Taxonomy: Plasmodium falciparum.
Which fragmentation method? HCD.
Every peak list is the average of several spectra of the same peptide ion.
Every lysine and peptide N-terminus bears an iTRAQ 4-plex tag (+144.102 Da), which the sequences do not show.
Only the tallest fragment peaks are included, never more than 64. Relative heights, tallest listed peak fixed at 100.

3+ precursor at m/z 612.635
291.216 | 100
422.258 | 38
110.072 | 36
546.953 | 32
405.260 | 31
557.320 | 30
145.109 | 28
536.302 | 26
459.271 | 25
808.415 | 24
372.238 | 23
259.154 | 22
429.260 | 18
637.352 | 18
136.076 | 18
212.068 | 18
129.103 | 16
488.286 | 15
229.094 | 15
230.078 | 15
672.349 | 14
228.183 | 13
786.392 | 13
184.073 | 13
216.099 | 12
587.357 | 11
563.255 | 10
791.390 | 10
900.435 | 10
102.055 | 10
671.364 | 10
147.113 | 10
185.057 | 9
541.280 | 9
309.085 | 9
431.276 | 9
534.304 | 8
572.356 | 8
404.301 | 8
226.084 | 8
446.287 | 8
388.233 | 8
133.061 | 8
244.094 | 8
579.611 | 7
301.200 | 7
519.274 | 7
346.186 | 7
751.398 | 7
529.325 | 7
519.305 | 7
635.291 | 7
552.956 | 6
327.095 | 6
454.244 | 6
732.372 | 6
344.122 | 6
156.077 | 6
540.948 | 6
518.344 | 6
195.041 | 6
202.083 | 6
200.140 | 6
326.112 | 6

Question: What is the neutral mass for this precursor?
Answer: 1834.883 Da, which is the difference m/z − 1.00728 multiplied by 3.

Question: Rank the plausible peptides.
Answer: NLGQNNNEGNTNMK - confident

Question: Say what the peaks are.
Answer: 291.216 -> y1 | 422.258 -> y2 | 536.302 -> y3 | 637.352 -> y4 | 751.398 -> y5 | 808.415 -> y6 | 259.154 -> b1 | 372.238 -> b2 | 429.260 -> b3 | 557.320 -> b4 | 671.364 -> b5 | 519.274 -> y3-NH3 | 791.390 -> y6-NH3 | 529.325 -> a4 | 102.055 -> imm. E | 145.109 -> cleaved tag

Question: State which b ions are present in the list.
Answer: b1, b2, b3, b4 and b5.